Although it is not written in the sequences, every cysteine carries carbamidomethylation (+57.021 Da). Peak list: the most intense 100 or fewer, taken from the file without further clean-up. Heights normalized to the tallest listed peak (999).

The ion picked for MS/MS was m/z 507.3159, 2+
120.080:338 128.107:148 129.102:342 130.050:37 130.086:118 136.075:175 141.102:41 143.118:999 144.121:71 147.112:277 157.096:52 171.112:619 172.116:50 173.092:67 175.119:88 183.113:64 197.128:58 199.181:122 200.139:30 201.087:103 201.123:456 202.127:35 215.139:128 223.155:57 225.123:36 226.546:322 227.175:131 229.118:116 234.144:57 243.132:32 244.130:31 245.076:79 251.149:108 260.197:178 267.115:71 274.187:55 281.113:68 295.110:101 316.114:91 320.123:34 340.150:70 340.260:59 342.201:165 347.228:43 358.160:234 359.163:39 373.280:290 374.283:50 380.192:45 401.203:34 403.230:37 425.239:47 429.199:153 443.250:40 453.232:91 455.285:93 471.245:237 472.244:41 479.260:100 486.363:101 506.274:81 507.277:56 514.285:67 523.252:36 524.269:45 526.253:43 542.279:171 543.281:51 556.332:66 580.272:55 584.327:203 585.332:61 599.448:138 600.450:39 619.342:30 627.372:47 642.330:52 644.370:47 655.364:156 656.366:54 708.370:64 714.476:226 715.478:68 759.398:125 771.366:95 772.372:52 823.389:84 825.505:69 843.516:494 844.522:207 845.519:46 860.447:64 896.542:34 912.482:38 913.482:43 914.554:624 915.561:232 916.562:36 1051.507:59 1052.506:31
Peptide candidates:
#1 VAEDLLLIK (confidence 0.99)
Molecular formula: C47H84N10O14
Theoretical neutral mass: 1012.6168 Da
Share of listed intensity explained: 53%
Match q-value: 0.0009
Protein's organism: Fervidobacterium pennivorans
Order not fixed by the main ion series: none
Ion assignments: 147.112: y1; 260.197: y2; 373.280: y3; 486.363: y4; 599.448: y5; 714.476: y6; 843.516: y7; 914.554: y8; 171.112: b2; 129.102: y1-H2O; 130.086: y1-NH3; 825.505: y7-H2O; 896.542: y8-H2O; 143.118: a2; 316.114: AED internal; 340.150: EDL-H2O internal; 340.260: LLL internal; 342.201: DLL internal; 358.160: EDL internal; 429.199: AEDL internal; 455.285: DLLL internal; 471.245: EDLL internal; 144.121: a2 iso1; 172.116: b2 iso1; 359.163: EDL internal iso1; 374.283: y3 iso1; 472.244: EDLL internal iso1; 600.450: y5 iso1; 715.478: y6 iso1; 844.522: y7 iso1; 845.519: y7 iso2; 915.561: y8 iso1; 916.562: y8 iso2

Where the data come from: The biological material was derived from Fervidobacterium pennivorans DSM 9078. Conditions of this sample: strain: DSM 9078; genome: CP003260. Enzyme: trypsin. Analysis was carried out on Orbitrap Exploris 480.